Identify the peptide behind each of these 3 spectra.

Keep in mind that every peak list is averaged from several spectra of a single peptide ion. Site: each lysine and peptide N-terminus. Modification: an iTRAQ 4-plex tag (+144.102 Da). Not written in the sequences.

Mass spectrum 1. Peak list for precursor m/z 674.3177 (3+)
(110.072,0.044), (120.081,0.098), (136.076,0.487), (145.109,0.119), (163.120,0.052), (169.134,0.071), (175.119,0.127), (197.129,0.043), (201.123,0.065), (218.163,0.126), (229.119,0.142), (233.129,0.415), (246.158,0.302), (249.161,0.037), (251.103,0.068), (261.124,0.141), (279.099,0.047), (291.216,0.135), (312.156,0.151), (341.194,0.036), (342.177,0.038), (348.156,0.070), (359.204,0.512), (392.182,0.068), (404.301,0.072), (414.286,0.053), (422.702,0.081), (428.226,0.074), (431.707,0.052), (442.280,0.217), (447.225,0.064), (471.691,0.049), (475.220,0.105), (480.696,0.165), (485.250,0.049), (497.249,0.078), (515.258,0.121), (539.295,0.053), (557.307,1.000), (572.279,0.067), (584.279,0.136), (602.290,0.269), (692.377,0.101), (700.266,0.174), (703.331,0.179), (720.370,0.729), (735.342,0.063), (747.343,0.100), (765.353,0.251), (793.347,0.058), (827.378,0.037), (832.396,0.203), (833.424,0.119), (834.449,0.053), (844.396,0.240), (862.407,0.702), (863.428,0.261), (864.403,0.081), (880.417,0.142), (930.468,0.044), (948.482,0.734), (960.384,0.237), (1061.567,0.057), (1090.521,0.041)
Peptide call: TPVDYIDLPYSSS[Phospho]PSR
Match confidence: very likely, 95%
Lower-ranked matches: n/a
Mods: phosphorylation on S13; Explained intensity: 79%; Cleavages seen: 9 of 15; Source protein: Sorbin and SH3 domain-containing protein 1 (Sorbs1, Q62417); Stretches of unproven order: P2-V3, I6-D7, P9-Y10, S11-S13, P14-S15
Identified fragments: imm. Y = 136.076, cleaved tag = 145.109, PV-CO internal = 169.134, y1 = 175.119, PV internal = 197.129, ID-CO internal = 201.123, a1 = 218.163, ID internal = 229.119, PY-CO internal = 233.129, b1 = 246.158, YS internal = 251.103, PY internal = 261.124, DY internal = 279.099, PVD internal = 312.156, y3-H2O = 341.194, y3-NH3 = 342.177, PYS internal = 348.156, y3 = 359.204, DYI internal = 392.182, a3 = 414.286, y4-H3PO4 = 428.226, y8-H3PO4^2 = 431.707, b3 = 442.280, y8-H2O^2 = 471.691, PVDY internal = 475.220, y8^2 = 480.696, y5-H3PO4 = 515.258, b4-H2O = 539.295, b4 = 557.307, y6-H3PO4 = 602.290, a5 = 692.377, y6 = 700.266, PVDYID internal = 703.331, b5 = 720.370, y7-H3PO4 = 765.353, y8-H3PO4 = 862.407, b7-H2O = 930.468, b7 = 948.482, y8 = 960.384, b8 = 1061.567, y10-H3PO4 = 1090.521

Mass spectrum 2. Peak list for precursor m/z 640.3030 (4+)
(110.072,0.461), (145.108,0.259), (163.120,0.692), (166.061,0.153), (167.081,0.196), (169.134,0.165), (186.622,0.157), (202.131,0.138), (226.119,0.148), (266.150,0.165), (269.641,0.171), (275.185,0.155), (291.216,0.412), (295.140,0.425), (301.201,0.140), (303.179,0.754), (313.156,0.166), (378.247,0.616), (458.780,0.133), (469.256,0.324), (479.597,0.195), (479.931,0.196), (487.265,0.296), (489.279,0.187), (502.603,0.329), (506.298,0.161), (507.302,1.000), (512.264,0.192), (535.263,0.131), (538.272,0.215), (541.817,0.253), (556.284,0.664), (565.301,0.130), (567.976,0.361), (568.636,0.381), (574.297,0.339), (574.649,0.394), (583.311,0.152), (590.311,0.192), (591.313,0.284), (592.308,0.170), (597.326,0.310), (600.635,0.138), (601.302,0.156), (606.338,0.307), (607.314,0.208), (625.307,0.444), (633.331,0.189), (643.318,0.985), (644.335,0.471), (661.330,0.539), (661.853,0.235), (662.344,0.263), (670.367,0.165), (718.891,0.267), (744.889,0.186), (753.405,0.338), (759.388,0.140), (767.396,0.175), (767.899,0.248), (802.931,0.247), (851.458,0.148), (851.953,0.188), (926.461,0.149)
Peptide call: GTPSSSPVS[Phospho]PQES[Phospho]PKHESK
Match confidence: very likely, 95%
Lower-ranked matches: n/a
Mods: phosphorylation on S9 and phosphorylation on S13; Explained intensity: 44%; Cleavages seen: 9 of 18; Source protein: Sorbin and SH3 domain-containing protein 1 (Sorbs1, Q62417); Stretches of unproven order: P3-S4, P7-S9, P10-P14, K15-E17
Identified fragments: imm. H = 110.072, cleaved tag = 145.108, b1 = 202.131, PQ internal = 226.119, a2 = 275.185, y1 = 291.216, b2 = 303.179, y2 = 378.247, y5^2 = 458.780, b4-H2O = 469.256, b4 = 487.265, y3-H2O = 489.279, y10^3 = 512.264, y7-H3PO4^2 = 541.817, b5-H2O = 556.284, b5 = 574.297, y8-H3PO4^2 = 606.338, a6 = 633.331, b6-H2O = 643.318, b6 = 661.330, b6 13C = 662.344, y9-H3PO4^2 = 670.367, y10-H3PO4^2 = 718.891, b9-H3PO4 = 926.461

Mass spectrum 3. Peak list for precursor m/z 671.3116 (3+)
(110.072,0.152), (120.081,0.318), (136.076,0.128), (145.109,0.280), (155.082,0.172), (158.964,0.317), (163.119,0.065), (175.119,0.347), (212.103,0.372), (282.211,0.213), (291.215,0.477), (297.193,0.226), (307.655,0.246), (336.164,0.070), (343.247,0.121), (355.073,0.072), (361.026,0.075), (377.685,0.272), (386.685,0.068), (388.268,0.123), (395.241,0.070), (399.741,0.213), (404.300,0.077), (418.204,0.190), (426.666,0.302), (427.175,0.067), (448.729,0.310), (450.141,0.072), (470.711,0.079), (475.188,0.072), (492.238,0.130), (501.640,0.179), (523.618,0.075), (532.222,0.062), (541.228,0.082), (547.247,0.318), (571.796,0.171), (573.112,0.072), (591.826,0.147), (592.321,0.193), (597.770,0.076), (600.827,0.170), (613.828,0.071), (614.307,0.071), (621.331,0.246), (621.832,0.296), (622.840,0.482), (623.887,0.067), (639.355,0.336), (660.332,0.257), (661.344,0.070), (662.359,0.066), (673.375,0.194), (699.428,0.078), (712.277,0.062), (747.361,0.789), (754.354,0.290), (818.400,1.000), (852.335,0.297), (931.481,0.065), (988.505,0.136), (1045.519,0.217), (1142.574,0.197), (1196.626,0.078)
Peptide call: RES[Phospho]DGTPGGLASLENER
Match confidence: near certain, 99%
Lower-ranked matches: n/a
Mods: phosphorylation on S3; Explained intensity: 48%; Cleavages seen: 11 of 16; Source protein: Sorbin and SH3 domain-containing protein 1 (Sorbs1, Q62417); Stretches of unproven order: R1-D4, G5-T6, N15-E16
Identified fragments: cleaved tag = 145.109, PG internal = 155.082, y1 = 175.119, PGG internal = 212.103, b4-H3PO4^2 = 307.655, b5-H3PO4^2 = 336.164, b6-H3PO4^2 = 386.685, y3 = 418.204, b6-H2O^2 = 426.666, b6-H2O^2 13C = 427.175, b9-H3PO4^2 = 492.238, b9-H2O^2 = 532.222, b9^2 = 541.228, y4 = 547.247, y11^2 = 571.796, b10^2 = 597.770, b4-H3PO4 = 614.307, y5 = 660.332, y5 13C = 661.344, b4 = 712.277, y6 = 747.361, y7 = 818.400, b6-H2O = 852.335, y8 = 931.481, y9 = 988.505, y10 = 1045.519, y11 = 1142.574

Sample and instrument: Sampled organism(s): Mus musculus. How were the ions fragmented? By HCD.